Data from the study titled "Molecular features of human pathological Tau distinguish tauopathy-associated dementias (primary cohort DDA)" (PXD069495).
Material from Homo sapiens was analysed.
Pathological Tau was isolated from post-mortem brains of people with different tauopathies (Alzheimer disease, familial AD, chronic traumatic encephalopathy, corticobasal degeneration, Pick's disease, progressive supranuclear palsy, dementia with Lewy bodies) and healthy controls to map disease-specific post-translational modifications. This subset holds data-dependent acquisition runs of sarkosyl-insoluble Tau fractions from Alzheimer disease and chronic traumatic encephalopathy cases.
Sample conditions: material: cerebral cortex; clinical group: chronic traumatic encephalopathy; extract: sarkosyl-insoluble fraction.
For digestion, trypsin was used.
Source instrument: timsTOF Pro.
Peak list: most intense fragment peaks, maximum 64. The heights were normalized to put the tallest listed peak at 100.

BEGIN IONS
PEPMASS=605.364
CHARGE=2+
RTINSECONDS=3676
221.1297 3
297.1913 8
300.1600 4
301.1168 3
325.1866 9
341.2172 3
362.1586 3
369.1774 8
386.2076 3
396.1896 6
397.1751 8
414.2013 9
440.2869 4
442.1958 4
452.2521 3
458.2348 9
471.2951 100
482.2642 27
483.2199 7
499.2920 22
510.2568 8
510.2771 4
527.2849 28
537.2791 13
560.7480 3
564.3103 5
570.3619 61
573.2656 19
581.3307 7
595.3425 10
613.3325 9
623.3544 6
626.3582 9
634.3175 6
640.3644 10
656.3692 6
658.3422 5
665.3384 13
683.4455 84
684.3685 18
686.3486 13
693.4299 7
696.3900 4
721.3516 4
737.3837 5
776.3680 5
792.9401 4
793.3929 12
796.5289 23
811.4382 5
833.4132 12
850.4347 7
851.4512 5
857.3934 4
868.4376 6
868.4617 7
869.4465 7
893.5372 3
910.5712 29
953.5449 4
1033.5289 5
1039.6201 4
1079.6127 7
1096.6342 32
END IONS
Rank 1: IGENLIVPGGIK
Chance of being right: 99%
PTMs: none; Molecular formula: C55H96N14O16; Share of listed intensity explained: 58%; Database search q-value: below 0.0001; Precursor neutral mass: 1208.713 Da; Termini: one end was not made by the enzyme
Assigned peaks: 471.30 (y5), 683.45 (y7), 570.36 (y6), 1096.63 (y11), 910.57 (y9), 527.28 (b5), 796.53 (y8), 499.29 (a5), 640.36 (b6), 325.19 (internal PGGI), 414.20 (b4), 397.18 (b4-NH3), 510.26 (b5-NH3), 1079.61 (y11-NH3), 396.19 (b4-H2O), 1039.62 (y10), 440.29 (internal NLIV), 300.16 (b3), 893.54 (y9-NH3), 341.22 (internal NLI), 301.12 (internal GEN)